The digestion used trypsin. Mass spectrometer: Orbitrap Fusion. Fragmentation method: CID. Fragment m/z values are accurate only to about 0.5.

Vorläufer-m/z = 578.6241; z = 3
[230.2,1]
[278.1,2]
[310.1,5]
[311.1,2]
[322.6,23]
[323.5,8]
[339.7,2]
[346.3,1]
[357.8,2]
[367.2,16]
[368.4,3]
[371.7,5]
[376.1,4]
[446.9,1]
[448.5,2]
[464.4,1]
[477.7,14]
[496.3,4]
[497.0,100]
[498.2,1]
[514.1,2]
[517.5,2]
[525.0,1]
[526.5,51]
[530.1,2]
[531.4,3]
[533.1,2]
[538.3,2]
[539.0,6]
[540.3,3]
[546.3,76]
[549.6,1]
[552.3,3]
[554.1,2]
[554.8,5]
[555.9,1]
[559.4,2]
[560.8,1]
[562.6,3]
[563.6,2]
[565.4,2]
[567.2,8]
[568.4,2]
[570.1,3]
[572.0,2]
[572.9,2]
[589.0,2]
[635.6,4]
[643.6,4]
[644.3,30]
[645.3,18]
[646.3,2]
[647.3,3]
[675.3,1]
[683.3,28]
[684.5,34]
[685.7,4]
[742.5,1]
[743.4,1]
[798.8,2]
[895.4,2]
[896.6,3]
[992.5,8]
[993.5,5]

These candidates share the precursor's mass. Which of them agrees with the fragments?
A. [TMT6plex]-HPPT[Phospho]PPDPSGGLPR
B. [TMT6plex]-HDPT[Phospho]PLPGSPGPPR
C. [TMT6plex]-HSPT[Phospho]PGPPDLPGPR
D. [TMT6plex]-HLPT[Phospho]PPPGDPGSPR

Answer: A ([TMT6plex]-HPPT[Phospho]PPDPSGGLPR).

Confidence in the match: firm
Ion assignments: 683.3: y7 | 895.4: y9 | 992.5: y10 | 497.0: y10²⁺ | 684.5: y13²⁺ | 367.2: b1 | 526.5: b7²⁺ | 644.3: b4-H3PO4 | 322.6: b4-H3PO4²⁺ | 477.7: b7-H3PO4²⁺ | 546.3: precursor-H3PO4³⁺ | 993.5: y10 iso1